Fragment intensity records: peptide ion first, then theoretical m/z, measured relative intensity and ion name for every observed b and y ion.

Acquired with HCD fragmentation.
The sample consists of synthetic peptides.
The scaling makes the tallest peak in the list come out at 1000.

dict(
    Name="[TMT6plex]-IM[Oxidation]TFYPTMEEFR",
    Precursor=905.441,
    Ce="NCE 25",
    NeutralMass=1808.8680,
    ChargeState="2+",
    mass_to_charge=[175.119, 322.187, 343.254, 451.230, 490.290, 580.273, 591.337, 738.406, 901.469, 909.413, 1072.477, 1099.570, 1219.545, 1320.593, 1359.653, 1467.628, 1488.695, 1635.764],
    I=[350, 960, 1000, 300, 140, 60, 70, 190, 550, 330, 170, 70, 290, 200, 160, 520, 480, 130],
    label=["y1", "y2", "b1", "y3", "b2", "y4", "b3", "b4", "b5", "y7", "y8", "b7", "y9", "y10", "b9", "y11", "b10", "b11"]
)

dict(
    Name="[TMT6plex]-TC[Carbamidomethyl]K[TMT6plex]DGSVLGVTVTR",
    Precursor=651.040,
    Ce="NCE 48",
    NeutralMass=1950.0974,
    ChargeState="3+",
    mass_to_charge=[175.119, 276.167, 331.218, 375.235, 424.757, 476.283, 482.270, 491.249, 510.781, 554.297, 575.351, 603.831, 632.373, 660.373, 688.884, 745.457, 844.525, 963.533, 988.579, 1103.605, 1107.587],
    I=[1000, 160, 230, 100, 50, 130, 410, 120, 220, 840, 60, 510, 220, 220, 300, 160, 50, 40, 350, 50, 30],
    label=["y1", "y2", "b1", "y3", "b3++", "y4", "b4++", "b2", "b5++", "b6++", "y5", "b7++", "y6", "b8++", "b9++", "y7", "y8", "b4", "y10", "y11", "b6"]
)

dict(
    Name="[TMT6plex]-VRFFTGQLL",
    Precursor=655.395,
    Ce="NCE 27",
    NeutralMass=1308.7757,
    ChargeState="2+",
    mass_to_charge=[132.102, 245.186, 329.239, 390.242, 440.766, 469.276, 485.340, 533.306, 589.848, 632.408, 779.477, 880.524, 937.546, 981.552, 1065.604, 1178.688],
    I=[30, 170, 20, 10, 30, 30, 10, 490, 1000, 20, 20, 20, 20, 10, 110, 10],
    label=["y1", "y2", "b1", "b4++", "b5++", "b6++", "b2", "b7++", "b8++", "b3", "b4", "b5", "b6", "y8", "b7", "b8"]
)

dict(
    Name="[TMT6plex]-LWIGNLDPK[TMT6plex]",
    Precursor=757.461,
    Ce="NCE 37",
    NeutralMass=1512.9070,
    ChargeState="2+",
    mass_to_charge=[343.254, 376.276, 473.328, 529.334, 588.355, 642.418, 699.439, 701.440, 813.482, 815.482, 872.504, 926.566, 985.588, 1041.593, 1171.667],
    I=[240, 60, 1000, 220, 30, 90, 40, 10, 70, 10, 60, 30, 20, 260, 30],
    label=["b1", "y1", "y2", "b2", "y3", "b3", "b4", "y4", "b5", "y5", "y6", "b6", "y7", "b7", "y8"]
)

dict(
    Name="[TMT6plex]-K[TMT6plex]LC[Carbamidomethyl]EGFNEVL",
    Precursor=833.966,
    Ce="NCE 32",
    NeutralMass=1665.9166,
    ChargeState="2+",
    mass_to_charge=[132.102, 231.170, 523.807, 587.428, 597.341, 654.363, 700.512, 718.884, 768.418, 860.543, 989.585, 1046.607, 1193.675, 1307.718, 1436.761],
    I=[20, 40, 170, 60, 210, 720, 20, 1000, 180, 20, 30, 40, 30, 40, 20],
    label=["y1", "y2", "b5++", "b1", "b6++", "b7++", "b2", "b8++", "b9++", "b3", "b4", "b5", "b6", "b7", "b8"]
)

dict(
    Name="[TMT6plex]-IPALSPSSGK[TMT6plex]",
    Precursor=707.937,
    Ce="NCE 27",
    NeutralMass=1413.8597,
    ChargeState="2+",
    mass_to_charge=[343.254, 352.711, 376.276, 396.227, 433.297, 440.307, 511.344, 520.329, 536.814, 624.428, 704.414, 711.460, 791.446, 904.530, 975.567, 1072.620],
    I=[1000, 10, 20, 10, 20, 10, 30, 20, 200, 60, 200, 80, 90, 30, 10, 460],
    label=["b1", "y5++", "y1", "y6++", "y2", "b2", "b3", "y3", "y9++", "b4", "y5", "b5", "y6", "y7", "y8", "y9"]
)

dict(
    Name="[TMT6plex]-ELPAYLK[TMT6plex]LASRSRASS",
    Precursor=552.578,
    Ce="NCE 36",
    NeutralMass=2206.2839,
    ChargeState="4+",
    mass_to_charge=[106.050, 193.082, 359.213, 375.696, 411.215, 467.757, 468.954, 472.297, 507.252, 523.309, 567.687, 569.350, 579.339, 596.698, 617.033, 637.400, 640.387, 693.942, 702.928, 729.460, 784.460, 803.450, 819.978, 868.504],
    I=[120, 60, 360, 60, 40, 60, 60, 1000, 140, 140, 80, 40, 600, 40, 420, 820, 920, 120, 100, 60, 100, 380, 60, 220],
    label=["y1", "y2", "b1", "y7++", "y8++", "y9++", "y11+++", "b2", "y5", "y12+++", "b11+++", "b3", "y14+++", "b12+++", "y15+++", "b7++", "b4", "b8++", "y11++", "b9++", "y12++", "b5", "y13++", "y14++"]
)

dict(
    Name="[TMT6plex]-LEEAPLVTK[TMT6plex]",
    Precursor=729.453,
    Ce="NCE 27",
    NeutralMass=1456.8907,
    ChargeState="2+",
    mass_to_charge=[343.254, 376.276, 393.768, 472.297, 477.323, 576.392, 601.339, 672.377, 689.476, 769.429, 786.529, 857.566, 882.513, 981.582, 986.608, 1082.630, 1115.651],
    I=[560, 370, 30, 480, 490, 190, 610, 1000, 40, 40, 910, 300, 110, 170, 160, 60, 180],
    label=["b1", "y1", "y5++", "b2", "y2", "y3", "b3", "b4", "y4", "b5", "y5", "y6", "b6", "b7", "y7", "b8", "y8"]
)

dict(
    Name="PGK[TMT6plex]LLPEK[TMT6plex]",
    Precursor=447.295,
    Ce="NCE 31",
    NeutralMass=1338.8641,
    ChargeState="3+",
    mass_to_charge=[155.081, 256.673, 301.689, 313.215, 369.757, 376.276, 505.318, 512.339, 602.371, 621.913, 625.423, 715.455, 738.508],
    I=[40, 410, 140, 310, 70, 200, 90, 180, 1000, 30, 60, 40, 50],
    label=["b2", "b3++", "y3++", "b4++", "b5++", "y1", "y2", "b3", "y3", "y7++", "b4", "y4", "b5"]
)

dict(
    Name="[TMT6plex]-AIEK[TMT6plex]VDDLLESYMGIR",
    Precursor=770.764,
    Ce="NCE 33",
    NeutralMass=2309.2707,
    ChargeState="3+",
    mass_to_charge=[175.119, 301.207, 414.291, 450.800, 500.334, 543.334, 557.847, 615.361, 671.903, 726.360, 728.445, 792.966, 836.482, 855.403, 884.479, 918.014, 949.001, 968.487, 1005.543, 1012.045, 1068.587, 1081.571, 1196.598, 1311.625],
    I=[320, 190, 60, 160, 160, 80, 650, 1000, 260, 190, 200, 230, 250, 140, 60, 120, 50, 150, 210, 160, 160, 370, 320, 60],
    label=["y1", "b1", "b2", "b4++", "b5++", "b3", "b6++", "b7++", "b8++", "y6", "b9++", "b10++", "b11++", "y7", "y13++", "b12++", "y14++", "y8", "y15++", "b14++", "b15++", "y9", "y10", "y11"]
)

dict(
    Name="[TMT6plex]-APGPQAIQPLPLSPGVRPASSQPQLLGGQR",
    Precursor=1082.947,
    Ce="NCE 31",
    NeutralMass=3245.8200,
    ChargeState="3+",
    mass_to_charge=[175.119, 301.207, 398.260, 417.220, 455.282, 680.393, 751.430, 864.514, 868.500, 874.482, 917.998, 955.065, 992.573, 996.559, 1023.066, 1079.608, 1083.591, 1128.135, 1170.623, 1190.171, 1192.164, 1202.709, 1248.706, 1284.224, 1338.712, 1348.254, 1396.780, 1415.811, 1425.291, 1473.817, 1536.861],
    I=[49, 366, 12, 12, 37, 24, 49, 61, 24, 61, 24, 49, 110, 12, 110, 12, 1000, 378, 12, 24, 219, 49, 110, 85, 61, 12, 61, 12, 37, 561, 24],
    label=["y1", "b1", "b2", "y4", "b3", "b5", "b6", "b7", "y8", "y17++", "y18++", "b17++", "b8", "y9", "y20++", "y21++", "y10", "y22++", "y11", "b22++", "y23++", "b10", "y24++", "y25++", "y13", "y26++", "y27++", "b26++", "y28++", "y29++", "b29++"]
)